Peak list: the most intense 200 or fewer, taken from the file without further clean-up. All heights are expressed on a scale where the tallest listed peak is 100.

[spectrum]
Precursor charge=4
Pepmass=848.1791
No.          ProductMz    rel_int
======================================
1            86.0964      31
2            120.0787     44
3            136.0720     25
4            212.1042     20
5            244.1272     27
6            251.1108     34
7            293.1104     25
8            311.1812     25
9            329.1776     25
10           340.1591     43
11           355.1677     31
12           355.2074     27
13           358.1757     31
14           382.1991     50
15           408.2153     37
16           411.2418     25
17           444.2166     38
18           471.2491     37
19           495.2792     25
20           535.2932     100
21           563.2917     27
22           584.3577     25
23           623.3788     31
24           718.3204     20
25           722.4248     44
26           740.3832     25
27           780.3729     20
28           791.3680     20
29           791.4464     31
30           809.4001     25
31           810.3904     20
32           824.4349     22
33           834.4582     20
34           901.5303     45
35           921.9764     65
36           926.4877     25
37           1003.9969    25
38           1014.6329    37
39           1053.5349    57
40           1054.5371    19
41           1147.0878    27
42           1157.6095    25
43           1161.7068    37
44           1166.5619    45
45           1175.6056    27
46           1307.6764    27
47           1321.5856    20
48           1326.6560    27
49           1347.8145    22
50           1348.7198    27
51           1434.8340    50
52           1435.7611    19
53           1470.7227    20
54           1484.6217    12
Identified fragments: y5 = 535.2932; y8 +RPL = 901.5303; y9 +L = 1014.6329; y10 +F = 1161.7068; y12 +SW = 1434.8340; y13²⁺ +F = 791.4464; y17²⁺ = 1053.5349; b5 = 358.1757; b6 +L = 471.2491; b5-H2O = 340.1591; b9-H2O = 722.4248; imm L/I = 86.0964; imm F = 120.0787
Best hit: AAGGTLLGVSSQGGQTYEMFSWFLRPLPGPHK, 90%
Error: -4.5 ppm; Bonds covered: 9 of 31; From protein: Cytochrome P450 2S1 (CYP2S1, Q96SQ9); Organism: Homo sapiens; Measured neutral mass: 3388.687 Da

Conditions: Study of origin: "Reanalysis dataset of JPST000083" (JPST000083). Source species: Homo sapiens. iPSC protein digest analysed without prefractionation on a two-meter monolithic silica C18 capillary column coupled to a TripleTOF 5600; data searched with ProteinPilot, X!Tandem and Comet against UniProt/Swiss-Prot human. Conditions of this sample: strain: 414C2 induced pluripotent stem cell line; material: cells. The proteins underwent trypsin digestion. The instrument used was TripleTOF 5600.